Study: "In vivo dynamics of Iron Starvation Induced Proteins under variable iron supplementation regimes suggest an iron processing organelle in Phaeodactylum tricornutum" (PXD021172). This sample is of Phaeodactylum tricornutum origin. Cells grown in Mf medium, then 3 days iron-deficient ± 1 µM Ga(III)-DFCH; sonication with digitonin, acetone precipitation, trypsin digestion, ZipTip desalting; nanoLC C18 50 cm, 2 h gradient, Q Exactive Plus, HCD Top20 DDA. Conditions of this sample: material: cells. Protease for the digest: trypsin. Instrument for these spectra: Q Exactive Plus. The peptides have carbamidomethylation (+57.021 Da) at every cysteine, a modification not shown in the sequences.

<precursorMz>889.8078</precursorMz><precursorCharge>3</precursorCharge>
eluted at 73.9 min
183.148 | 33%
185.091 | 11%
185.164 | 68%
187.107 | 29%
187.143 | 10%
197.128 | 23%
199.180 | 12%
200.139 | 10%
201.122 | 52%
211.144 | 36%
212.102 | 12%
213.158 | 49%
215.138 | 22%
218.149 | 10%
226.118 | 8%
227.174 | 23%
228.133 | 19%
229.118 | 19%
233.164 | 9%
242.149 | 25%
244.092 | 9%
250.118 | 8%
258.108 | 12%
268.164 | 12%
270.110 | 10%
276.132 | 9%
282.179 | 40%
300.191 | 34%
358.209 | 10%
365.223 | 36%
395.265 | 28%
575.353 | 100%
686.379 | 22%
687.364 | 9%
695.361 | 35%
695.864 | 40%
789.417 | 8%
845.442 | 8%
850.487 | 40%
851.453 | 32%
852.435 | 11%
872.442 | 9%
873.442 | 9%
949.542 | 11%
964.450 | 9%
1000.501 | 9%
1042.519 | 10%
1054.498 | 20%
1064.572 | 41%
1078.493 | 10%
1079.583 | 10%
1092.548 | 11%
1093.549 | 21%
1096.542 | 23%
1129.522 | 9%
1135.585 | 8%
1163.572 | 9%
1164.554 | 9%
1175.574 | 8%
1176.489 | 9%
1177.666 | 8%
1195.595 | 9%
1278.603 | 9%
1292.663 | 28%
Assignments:
y5	575.35
a2	185.16
y2-NH3	201.12
b2	213.16
y9	1064.57
y7	850.49
b3-H2O	282.18
int PL	211.14
y3	365.22
b3	300.19
int PL-CO	183.15
int VS	187.11
y11	1292.66
b4-H2O	395.27
int LQ	242.15
int IL	227.17
y6-NH3	686.38
int DI	229.12
int IL-CO	199.18
y8	949.54
y2	218.15
int PLF	358.21
y2-H2O	200.14
int FQ	276.13
int QP	226.12
y10	1177.67
Rank 1: LVSILQNKDSNYDIDVFQPLFAK
ID confidence: fairly high
Other candidates: nothing close
Modified residues: none
Chemical formula: C123H191N29O37
Calculated monoisotopic mass: 2666.3956 Da
Mass error: +2.2 ppm
Matched intensity: 61%
Bond coverage: 10 of 22
Observed mass: 2666.402 Da